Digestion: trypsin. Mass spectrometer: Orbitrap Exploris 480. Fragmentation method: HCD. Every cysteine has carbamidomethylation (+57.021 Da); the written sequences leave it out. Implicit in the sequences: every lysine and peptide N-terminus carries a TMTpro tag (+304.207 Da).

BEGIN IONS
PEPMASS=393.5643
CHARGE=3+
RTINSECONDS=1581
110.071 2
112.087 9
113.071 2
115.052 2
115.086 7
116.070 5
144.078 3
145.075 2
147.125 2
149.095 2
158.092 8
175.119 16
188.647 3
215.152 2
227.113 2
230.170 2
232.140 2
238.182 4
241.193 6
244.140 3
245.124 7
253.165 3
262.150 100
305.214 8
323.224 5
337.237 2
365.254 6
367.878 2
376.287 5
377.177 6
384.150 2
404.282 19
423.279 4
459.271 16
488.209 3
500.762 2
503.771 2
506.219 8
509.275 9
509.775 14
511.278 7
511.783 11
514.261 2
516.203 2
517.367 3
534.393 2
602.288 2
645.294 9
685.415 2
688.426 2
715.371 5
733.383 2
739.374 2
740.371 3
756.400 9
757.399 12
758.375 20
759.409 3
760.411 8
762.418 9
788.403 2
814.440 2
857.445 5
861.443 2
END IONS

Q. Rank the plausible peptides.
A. VLREDSR (near certain)

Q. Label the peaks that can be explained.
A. 262.150: y(2); 758.375: y(6)-NH3; 404.282: b(1); 459.271: b(5)²⁺; 175.119: y(1); 757.399: y(6)-H2O; 112.087: Imm-R-NH3; 645.294: y(5)-NH3; 506.219: y(4); 158.092: y(1)-NH3; 305.214: whole tag; 245.124: y(2)-NH3; 377.177: y(3); 376.287: a(1); 517.367: b(2); 488.209: y(4)-H2O; 244.140: y(2)-H2O; 514.261: internal-LRED; 337.237: b(3)²⁺

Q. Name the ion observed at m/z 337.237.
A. The peak at m/z 337.237 is b(3)²⁺: the first 3 residues (VLR), charge 2+.

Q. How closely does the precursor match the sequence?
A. The m/z calculates to 393.5653, so the error is -2.5 ppm.

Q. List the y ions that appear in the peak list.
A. y1, y2, y3 and y4.